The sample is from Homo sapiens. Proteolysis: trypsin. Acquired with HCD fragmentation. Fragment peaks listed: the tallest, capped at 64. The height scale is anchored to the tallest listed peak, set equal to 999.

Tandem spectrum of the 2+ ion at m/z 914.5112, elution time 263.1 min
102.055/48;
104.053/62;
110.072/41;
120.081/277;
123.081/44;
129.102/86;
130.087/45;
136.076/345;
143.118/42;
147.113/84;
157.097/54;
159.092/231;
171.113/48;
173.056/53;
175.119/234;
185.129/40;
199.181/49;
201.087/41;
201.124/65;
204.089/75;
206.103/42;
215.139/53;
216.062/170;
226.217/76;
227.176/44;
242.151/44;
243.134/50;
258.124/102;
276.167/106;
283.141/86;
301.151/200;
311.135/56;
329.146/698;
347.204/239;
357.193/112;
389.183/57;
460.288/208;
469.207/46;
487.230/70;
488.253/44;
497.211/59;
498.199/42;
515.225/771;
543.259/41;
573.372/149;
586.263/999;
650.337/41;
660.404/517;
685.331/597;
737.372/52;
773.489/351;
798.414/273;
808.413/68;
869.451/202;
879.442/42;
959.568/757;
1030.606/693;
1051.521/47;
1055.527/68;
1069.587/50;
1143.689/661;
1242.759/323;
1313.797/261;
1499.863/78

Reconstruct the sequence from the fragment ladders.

Given a precursor m/z of 914.5112 and a charge of 2+, the neutral mass equals 1827.008 Da.

Beginning at water plus a proton (19.018), read the y ions from the C-terminus:
y1 175.119: +156.101 = R
y2 276.167: +101.048 = T
y3 347.204: +71.037 = A
y4 460.288: +113.084 = L/I
y5 573.372: +113.084 = L/I
y6 660.404: +87.032 = S
y7 773.489: +113.085 = L/I
y8 959.568: +186.079 = W
y9 1030.606: +71.038 = A
y10 1143.689: +113.083 = L/I
y11 1242.759: +99.070 = V
y12 1313.797: +71.038 = A
y13 1499.863: +186.066 = W
Gap from the last y ion to MH+: 328.15 = an unassigned stretch

Series: b; read from: N-terminus; start: a proton (1.007):
b? 216.062: +215.055 = an unassigned stretch
b? 329.146: +113.084 = L/I
b? 515.225: +186.079 = W
b? 586.263: +71.038 = A
b? 685.331: +99.068 = V
b? 798.414: +113.083 = L/I
b? 869.451: +71.037 = A
b? 1055.527: +186.076 = W

The steps fix <gap 215.055>LWAVLAWLSLLATR, where a mass stands for residues that they leave open. Mass does not tell L from I, so L stands for either.

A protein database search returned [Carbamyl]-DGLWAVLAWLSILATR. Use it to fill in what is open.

215.055 = [Carbamyl]-DG (calculated 215.054)
The peptide's calculated mass is 1827.004 Da.

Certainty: secure
Fragment matches: {"143.118": "GL-CO internal", "159.092": "imm(W)", "171.113": "GL internal", "175.119": "y1", "185.129": "LA internal", "199.181": "IL-CO internal", "201.124": "LS internal", "216.062": "b2", "227.176": "IL internal", "258.124": "WA internal", "276.167": "y2", "301.151": "a3", "311.135": "b3-H2O", "329.146": "b3", "347.204": "y3", "357.193": "GLW internal", "460.288": "y4", "487.230": "a4", "497.211": "b4-H2O", "515.225": "b4", "573.372": "y5", "586.263": "b5", "660.404": "y6", "685.331": "b6", "773.489": "y7", "798.414": "b7", "869.451": "b8", "959.568": "y8", "1030.606": "y9", "1055.527": "b9", "1143.689": "y10", "1242.759": "y11", "1313.797": "y12", "1499.863": "y13"}